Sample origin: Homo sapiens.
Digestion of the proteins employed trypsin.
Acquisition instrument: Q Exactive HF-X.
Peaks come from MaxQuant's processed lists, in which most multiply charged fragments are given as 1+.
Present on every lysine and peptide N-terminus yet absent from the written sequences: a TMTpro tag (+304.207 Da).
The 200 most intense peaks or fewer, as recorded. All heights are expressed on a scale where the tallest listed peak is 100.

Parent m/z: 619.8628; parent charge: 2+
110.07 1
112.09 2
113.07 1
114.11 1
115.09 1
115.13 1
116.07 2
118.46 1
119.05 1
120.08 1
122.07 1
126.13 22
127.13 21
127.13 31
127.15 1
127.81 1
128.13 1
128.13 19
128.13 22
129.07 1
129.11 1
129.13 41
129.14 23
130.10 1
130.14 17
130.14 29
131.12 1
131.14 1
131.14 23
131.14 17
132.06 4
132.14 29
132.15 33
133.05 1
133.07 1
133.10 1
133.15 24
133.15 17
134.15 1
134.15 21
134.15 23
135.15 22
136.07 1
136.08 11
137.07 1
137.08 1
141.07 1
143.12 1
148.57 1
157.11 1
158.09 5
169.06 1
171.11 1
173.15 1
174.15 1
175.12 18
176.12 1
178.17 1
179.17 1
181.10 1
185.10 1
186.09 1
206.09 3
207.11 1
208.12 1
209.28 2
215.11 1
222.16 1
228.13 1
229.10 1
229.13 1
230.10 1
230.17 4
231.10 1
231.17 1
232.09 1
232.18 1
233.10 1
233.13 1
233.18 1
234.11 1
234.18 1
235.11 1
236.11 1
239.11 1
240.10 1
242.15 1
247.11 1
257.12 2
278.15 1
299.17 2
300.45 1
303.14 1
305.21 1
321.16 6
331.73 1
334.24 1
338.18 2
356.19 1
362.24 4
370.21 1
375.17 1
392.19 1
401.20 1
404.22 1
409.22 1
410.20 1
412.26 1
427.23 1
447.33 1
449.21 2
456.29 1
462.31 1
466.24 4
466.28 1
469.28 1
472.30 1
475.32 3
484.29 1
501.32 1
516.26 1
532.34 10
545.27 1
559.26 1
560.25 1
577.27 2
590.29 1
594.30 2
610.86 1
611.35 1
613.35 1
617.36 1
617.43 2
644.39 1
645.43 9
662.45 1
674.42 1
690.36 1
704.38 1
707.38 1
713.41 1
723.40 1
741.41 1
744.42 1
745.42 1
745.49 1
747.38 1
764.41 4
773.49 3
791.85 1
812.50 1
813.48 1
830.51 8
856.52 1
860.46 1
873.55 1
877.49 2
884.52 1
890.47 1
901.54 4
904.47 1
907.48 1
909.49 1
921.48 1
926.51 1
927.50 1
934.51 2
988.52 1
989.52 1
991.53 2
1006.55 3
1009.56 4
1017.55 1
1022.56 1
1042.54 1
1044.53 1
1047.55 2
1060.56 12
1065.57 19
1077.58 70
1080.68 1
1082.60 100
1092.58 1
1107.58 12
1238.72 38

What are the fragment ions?
mz,ion
175.12,y1
338.18,y2
409.22,y3
466.24,y4
594.30,y5
707.38,y6
764.41,y7
877.49,y8
362.24,b1
475.32,b2
532.34,b3
645.43,b4
773.49,b5
830.51,b6
901.54,b7
157.11,y1-H2O
158.09,y1-NH3
321.16,y2-NH3
392.19,y3-NH3
449.21,y4-NH3
577.27,y5-NH3
690.36,y6-NH3
747.38,y7-NH3
860.46,y8-NH3
812.50,b6-H2O
813.48,b6-NH3
884.52,b7-NH3
334.24,a1
447.33,a2
617.43,a4
745.49,a5
873.55,a7
610.86,prec-H2O++
611.35,prec-NH3++
1238.72,prec
257.12,QGA internal
299.17,GLQ internal
356.19,GLQG internal
370.21,LQGA internal
412.26,LGLQ internal
112.09,R-NH3 immonium
129.11,R immonium
136.08,Y immonium
305.21,whole tag
126.13,tag reporter
127.13,tag reporter
127.13,tag reporter
128.13,tag reporter
128.13,tag reporter
128.13,tag reporter
129.13,tag reporter
129.14,tag reporter
130.14,tag reporter
130.14,tag reporter
131.14,tag reporter
131.14,tag reporter
131.14,tag reporter
132.14,tag reporter
132.15,tag reporter
133.15,tag reporter
133.15,tag reporter
134.15,tag reporter
134.15,tag reporter
134.15,tag reporter
135.15,tag reporter
137.08,Y immonium iso1
176.12,y1 iso1

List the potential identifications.
GLGLQGAYR
Assignment confidence: secure

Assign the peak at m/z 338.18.
The ion observed at m/z 338.18 is y2. It represents the last 2 residues (YR), charge 1+.

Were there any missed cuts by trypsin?
Count: 0.